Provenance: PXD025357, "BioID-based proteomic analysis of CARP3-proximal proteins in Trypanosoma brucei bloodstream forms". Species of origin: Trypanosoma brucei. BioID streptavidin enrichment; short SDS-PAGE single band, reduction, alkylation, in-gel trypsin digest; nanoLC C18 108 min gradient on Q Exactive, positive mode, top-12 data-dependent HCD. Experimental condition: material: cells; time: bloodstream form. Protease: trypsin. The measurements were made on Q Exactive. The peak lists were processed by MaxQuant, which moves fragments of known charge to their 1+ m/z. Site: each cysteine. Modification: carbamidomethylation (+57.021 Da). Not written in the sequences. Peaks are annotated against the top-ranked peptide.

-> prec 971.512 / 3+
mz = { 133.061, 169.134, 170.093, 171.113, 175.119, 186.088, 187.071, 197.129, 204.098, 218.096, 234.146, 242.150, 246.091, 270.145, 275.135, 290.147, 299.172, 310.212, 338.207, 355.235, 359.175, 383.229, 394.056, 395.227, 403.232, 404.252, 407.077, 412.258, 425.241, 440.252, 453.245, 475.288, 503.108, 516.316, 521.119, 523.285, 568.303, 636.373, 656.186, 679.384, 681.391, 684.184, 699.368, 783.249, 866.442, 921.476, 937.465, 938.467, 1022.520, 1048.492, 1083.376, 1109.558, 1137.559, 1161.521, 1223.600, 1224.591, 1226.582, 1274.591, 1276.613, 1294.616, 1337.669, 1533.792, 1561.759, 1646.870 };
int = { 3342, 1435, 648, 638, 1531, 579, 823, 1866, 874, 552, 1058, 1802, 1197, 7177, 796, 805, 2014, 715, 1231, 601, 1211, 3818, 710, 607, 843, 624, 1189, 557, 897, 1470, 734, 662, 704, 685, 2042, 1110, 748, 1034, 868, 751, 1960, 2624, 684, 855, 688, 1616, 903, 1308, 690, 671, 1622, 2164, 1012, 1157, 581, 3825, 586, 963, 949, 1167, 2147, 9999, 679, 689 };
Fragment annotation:
| m/z | ion |
|---|---|
| 169.134 | int. PV-CO |
| 171.113 | int. LG |
| 175.119 | y1 |
| 186.088 | int. GQ |
| 197.129 | int. PV |
| 242.150 | a2 |
| 270.145 | b2 |
| 290.147 | y2 |
| 299.172 | int. LGQ |
| 310.212 | int. VLP |
| 355.235 | a3 |
| 383.229 | b3 |
| 403.232 | y3 |
| 412.258 | a4 |
| 425.241 | int. PVID |
| 440.252 | b4 |
| 516.316 | y4 |
| 568.303 | b5 |
| 679.384 | y5 |
| 681.391 | b6 |
| 921.476 | y7 |
| 1022.520 | y8 |
| 1109.558 | y9 |
| 1224.591 | y10 |
| 1337.669 | y11 |
| 1533.792 | y13 |
| 1646.870 | y14 |
Sequences that fit:
* (fo)-QILGQLDGGSVAVLPVIDSTNQYLLDR, 55%
* QILGQLDGGS(fo)VAVLPVIDSTNQYLLDR, 20%
These differ only in where the modification sits.
Measured neutral mass: 2911.514 Da